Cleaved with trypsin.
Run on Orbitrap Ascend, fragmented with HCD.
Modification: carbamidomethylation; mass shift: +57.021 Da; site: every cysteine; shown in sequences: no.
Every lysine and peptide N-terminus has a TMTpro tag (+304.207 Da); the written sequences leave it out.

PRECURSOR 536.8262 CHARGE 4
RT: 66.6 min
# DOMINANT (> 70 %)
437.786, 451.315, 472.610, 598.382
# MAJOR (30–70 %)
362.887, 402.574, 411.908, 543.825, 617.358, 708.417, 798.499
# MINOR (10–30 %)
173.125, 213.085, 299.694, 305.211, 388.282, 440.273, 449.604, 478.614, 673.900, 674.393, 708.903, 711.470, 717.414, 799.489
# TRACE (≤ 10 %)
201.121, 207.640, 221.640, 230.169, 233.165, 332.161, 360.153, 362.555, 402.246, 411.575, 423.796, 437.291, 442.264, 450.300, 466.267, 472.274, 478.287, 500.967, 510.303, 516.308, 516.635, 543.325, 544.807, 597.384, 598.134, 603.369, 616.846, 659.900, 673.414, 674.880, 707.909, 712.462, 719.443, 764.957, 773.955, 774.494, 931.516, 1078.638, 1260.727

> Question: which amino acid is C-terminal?
K = lysine.

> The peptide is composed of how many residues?
A total of 10 residues.

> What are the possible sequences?
HKPDFISLFK (near certain)

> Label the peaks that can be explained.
{"173.13": "int(IS-CO)", "201.12": "int(IS)", "213.09": "int(PD)", "221.64": "b1²⁺", "299.69": "y2²⁺", "305.21": "tag ion", "360.15": "int(PDF)", "362.89": "b4³⁺", "411.91": "b5³⁺", "437.79": "b2²⁺", "442.26": "b1", "449.60": "b6³⁺", "451.32": "y1", "478.61": "b7³⁺", "516.31": "b8³⁺", "543.83": "b4²⁺", "598.38": "y2", "617.36": "b5²⁺", "673.90": "b6²⁺", "708.42": "b7-H2O²⁺", "708.90": "b7-NH3²⁺", "711.47": "y3", "717.41": "b7²⁺", "764.96": "b8-H2O²⁺", "773.96": "b8²⁺", "798.50": "y4"}

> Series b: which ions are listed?
b1, b2, b4, b5, b6, b7 and b8.

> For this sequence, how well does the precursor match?
Theoretical m/z 536.8317; mass error -10.2 ppm.

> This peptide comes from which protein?
Nuclear pore complex protein Nup205 (NUP205, Q92621, Homo sapiens), residues 46 to 55.